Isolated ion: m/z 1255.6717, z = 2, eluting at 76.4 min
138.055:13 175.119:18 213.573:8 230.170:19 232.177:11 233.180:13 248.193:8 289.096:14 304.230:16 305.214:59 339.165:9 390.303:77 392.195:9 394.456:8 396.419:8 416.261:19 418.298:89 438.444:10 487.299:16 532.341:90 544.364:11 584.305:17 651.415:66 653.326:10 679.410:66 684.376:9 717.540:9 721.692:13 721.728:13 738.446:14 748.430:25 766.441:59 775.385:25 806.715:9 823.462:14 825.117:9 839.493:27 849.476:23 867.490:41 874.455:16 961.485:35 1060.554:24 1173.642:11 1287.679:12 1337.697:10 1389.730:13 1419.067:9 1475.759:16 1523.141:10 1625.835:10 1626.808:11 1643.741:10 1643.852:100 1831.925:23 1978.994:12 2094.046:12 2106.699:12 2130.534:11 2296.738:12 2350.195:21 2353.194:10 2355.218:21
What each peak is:
- y1 +R, 175.12
- y4 +AGL, 416.26
- y5 +A, 487.30
- y7 +C(cam)Q, 775.39
- y8 +V, 874.46
- y9 +S, 961.49
- y10 +V, 1060.55
- y11 +I, 1173.64
- y12 +N, 1287.68
- y14 +ST, 1475.76
- y16 +PA, 1643.85
- y18 +ST, 1831.93
- y19 +F, 1978.99
- b1 +(tmtpro)-L, 418.30
- b2 +N, 532.34
- b3 +F, 679.41
- b4 +S, 766.44
- b5 +T, 867.49
- b10, 1337.70
- y16-H2O, 1625.84
- y16-NH3, 1626.81
- b4-H2O, 748.43
- b5-H2O, 849.48
- a1, 390.30
- a3, 651.42
- a4, 738.45
- a5, 839.49
- int. C(cam)Q, 289.10
- int. PASTNI, 584.31
- whole tag, 305.21
Assignment: (tmtpro)-LNFSTPASTNIVSVC(cam)QAAGLR
Assignment confidence: near certain
Competing matches: none close
Bond coverage: 15 of 20
Measured neutral mass: 2509.329 Da
Residues the ladder does not order: P6-A7, S8-T9, C15-Q16, A18-L20

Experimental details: Sampled organism(s): Rattus norvegicus. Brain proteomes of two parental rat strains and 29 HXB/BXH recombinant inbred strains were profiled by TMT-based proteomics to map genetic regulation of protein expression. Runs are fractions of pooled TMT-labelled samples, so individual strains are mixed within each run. Sample conditions: material: whole brain. Digest: trypsin. Tandem mass spectra were obtained on Orbitrap Fusion by means of HCD fragmentation.